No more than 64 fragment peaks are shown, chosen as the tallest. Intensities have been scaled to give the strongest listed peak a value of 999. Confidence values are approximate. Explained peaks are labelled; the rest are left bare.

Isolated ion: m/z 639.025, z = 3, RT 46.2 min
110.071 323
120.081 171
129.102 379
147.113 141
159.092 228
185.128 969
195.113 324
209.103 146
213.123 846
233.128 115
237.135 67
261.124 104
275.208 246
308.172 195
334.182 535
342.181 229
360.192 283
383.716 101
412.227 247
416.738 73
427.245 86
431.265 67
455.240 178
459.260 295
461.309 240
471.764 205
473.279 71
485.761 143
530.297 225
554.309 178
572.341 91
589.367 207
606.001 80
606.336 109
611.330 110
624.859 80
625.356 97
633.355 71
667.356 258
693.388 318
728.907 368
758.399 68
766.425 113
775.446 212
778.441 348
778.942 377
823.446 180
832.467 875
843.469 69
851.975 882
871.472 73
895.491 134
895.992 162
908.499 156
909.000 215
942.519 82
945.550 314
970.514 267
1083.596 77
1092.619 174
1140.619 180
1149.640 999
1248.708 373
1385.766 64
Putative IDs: not identified

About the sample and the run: The specimen is from Prevotella intermedia ATCC 25611 = DSM 20706. Experimental condition: strain: ATCC 25611. Protease used: trypsin. MS/MS acquired on Orbitrap Fusion Lumos.